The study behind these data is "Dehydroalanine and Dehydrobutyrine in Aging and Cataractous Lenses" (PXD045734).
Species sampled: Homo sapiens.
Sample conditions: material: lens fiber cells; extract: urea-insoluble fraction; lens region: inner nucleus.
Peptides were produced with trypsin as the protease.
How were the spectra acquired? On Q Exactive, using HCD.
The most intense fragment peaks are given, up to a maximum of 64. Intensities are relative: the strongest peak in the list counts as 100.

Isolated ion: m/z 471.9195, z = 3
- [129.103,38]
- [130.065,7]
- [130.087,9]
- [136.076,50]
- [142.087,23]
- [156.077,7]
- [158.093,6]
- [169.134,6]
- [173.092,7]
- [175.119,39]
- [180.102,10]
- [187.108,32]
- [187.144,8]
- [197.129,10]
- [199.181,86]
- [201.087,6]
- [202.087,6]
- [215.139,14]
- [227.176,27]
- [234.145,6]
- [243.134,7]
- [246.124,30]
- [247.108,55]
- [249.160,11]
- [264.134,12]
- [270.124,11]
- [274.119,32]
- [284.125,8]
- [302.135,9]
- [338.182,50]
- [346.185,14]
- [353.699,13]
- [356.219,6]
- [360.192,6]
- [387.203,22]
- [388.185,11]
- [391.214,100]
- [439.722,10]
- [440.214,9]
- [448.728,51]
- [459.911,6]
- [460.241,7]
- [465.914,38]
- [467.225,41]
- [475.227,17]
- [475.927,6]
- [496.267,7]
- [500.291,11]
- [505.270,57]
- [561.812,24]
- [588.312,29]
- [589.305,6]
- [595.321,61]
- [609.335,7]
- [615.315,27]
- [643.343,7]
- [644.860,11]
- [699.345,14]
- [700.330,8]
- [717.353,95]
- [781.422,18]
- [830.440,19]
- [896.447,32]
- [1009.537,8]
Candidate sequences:
1. QYLLDK(cm)KEYR [0.75]
Annotated peaks: 136.076: imm Y; 158.093: y1-NH3; 175.119: y1; 199.181: int. LL-CO; 227.176: int. LL; 264.134: a2; 274.119: b2-H2O; 302.135: int. DK(cm); 338.182: y2; 387.203: b3-H2O; 388.185: b3-NH3; 391.214: y5²⁺; 439.722: y6-H2O²⁺; 440.214: y6-NH3²⁺; 448.728: y6²⁺; 465.914: prec-H2O³⁺; 467.225: y3; 496.267: y7-H2O²⁺; 500.291: b4-H2O; 505.270: y7²⁺; 561.812: y8²⁺; 595.321: y4; 615.315: b5-H2O; 643.343: y9²⁺; 781.422: y5; 896.447: y6; 1009.537: y7